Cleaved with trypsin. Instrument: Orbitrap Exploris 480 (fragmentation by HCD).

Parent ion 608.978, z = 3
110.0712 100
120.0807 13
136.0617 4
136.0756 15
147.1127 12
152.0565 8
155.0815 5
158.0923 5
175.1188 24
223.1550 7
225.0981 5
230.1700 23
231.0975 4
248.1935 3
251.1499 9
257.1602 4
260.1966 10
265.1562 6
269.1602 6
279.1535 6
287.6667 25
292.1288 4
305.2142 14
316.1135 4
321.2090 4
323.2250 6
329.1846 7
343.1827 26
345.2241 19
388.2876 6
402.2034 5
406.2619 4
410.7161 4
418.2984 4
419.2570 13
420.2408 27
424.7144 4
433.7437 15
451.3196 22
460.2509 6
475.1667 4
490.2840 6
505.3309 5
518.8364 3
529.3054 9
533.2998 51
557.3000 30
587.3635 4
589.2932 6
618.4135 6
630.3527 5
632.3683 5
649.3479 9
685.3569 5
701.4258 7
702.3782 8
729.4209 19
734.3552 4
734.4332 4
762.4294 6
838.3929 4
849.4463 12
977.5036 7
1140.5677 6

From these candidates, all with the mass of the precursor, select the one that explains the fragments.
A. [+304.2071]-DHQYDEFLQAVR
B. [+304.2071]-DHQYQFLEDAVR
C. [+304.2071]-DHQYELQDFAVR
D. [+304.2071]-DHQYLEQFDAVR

It's B: [+304.2071]-DHQYQFLEDAVR.

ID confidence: 99%
Fragment annotation: {"imm. H": 110.0712, "imm. F": 120.0807, "imm. Y": 136.0756, "y1-NH3": 158.0923, "y1": 175.1188, "y2-NH3": 257.1602, "b2^2": 279.1535, "QY internal": 292.1288, "cleaved tag": 305.2142, "EDA internal": 316.1135, "b3^2": 343.1827, "y3": 345.2241, "b1": 420.2408, "b4^2": 424.7144, "y4": 460.2509, "a2": 529.3054, "b2": 557.3000, "y5": 589.2932, "b3": 685.3569, "y6": 702.3782, "y7": 849.4463, "y8": 977.5036, "y9": 1140.5677}